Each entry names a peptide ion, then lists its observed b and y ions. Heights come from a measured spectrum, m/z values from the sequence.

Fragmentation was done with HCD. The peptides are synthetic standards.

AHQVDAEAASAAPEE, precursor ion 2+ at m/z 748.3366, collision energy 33
148.060 | 2 = y1
209.103 | 5 = b2
277.103 | 7 = y2
337.162 | 9 = b3
374.156 | 100 = y3
376.172 | 1 = b7^2+
411.691 | 6 = b8^2+
436.230 | 5 = b4
445.193 | 9 = y4
447.209 | 3 = b9^2+
490.725 | 2 = b10^2+
551.257 | 6 = b5
622.294 | 7 = b6
751.337 | 17 = b7
822.374 | 15 = b8
893.411 | 14 = b9
980.443 | 6 = b10
1051.480 | 9 = b11
1122.517 | 23 = b12

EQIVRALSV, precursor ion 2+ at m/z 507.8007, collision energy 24
118.086 | 23 = y1
205.118 | 100 = y2
258.108 | 36 = b2
318.202 | 4 = y3
349.203 | 4 = b6^2+
371.193 | 8 = b3
379.250 | 7 = y7^2+
389.239 | 2 = y4
405.745 | 4 = b7^2+
443.279 | 2 = y8^2+
449.261 | 8 = b8^2+
470.261 | 1 = b4
545.341 | 52 = y5
644.409 | 57 = y6
697.399 | 6 = b6
757.493 | 75 = y7
810.483 | 29 = b7
897.515 | 7 = b8

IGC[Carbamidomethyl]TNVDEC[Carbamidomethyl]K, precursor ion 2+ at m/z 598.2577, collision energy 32
147.113 | 9 = y1
171.113 | 18 = b2
307.143 | 41 = y2
331.143 | 19 = b3
432.191 | 1 = b4
436.186 | 19 = y3
513.205 | 13 = y8^2+
546.234 | 2 = b5
551.213 | 56 = y4
645.302 | 3 = b6
650.281 | 27 = y5
760.329 | 1 = b7
764.324 | 44 = y6
865.372 | 62 = y7
1025.403 | 23 = y8
1082.424 | 100 = y9

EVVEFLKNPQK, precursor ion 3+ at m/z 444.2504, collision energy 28
138.089 | 3 = y2^2+
147.113 | 13 = y1
186.616 | 2 = y3^2+
229.118 | 35 = b2
275.171 | 2 = y2
307.685 | 7 = y5^2+
364.227 | 10 = y6^2+
372.224 | 25 = y3
423.242 | 2 = b7^2+
437.761 | 66 = y7^2+
486.267 | 23 = y4
502.282 | 81 = y8^2+
551.816 | 100 = y9^2+
601.351 | 4 = y10^2+
614.362 | 30 = y5
727.446 | 23 = y6
874.515 | 25 = y7
1003.557 | 5 = y8